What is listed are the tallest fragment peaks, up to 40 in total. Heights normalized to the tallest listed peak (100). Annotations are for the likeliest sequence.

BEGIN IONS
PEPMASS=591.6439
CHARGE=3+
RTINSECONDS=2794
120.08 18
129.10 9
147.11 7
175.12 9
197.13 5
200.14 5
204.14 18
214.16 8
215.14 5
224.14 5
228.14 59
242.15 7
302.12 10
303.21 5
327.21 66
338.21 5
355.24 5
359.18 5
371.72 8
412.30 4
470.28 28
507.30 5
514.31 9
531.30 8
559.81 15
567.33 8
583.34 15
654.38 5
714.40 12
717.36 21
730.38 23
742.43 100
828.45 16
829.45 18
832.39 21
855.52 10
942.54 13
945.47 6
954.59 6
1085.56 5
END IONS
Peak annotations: [(175.12, "y1+"), (531.30, "y4+"), (717.36, "y6+"), (832.39, "y7+"), (945.47, "y8+"), (470.28, "b4+"), (567.33, "b5+"), (714.40, "b6+"), (828.45, "b7+"), (359.18, "internal-PFN"), (120.08, "Imm-F")]
Best candidate: RLAEPFNLDGENIER (prob. 0.99)
Modifications: none; Molecular formula: C76H121N23O26; Calculated monoisotopic mass: 1771.8853 Da; Precursor mass error: +13.8 ppm; Matched intensity: 25%; Source protein: RNA polymerase sigma factor SigA (rpoD, A0AB35G0F0); Organism: Leuconostoc gelidum; Residues the ladder does not order: R1-E4, G10-E11, N12-E14

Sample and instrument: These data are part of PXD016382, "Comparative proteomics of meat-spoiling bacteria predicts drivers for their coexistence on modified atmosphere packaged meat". For digestion, trypsin was used. The mass spectrometer used was Q Exactive HF-X, with HCD as the fragmentation method.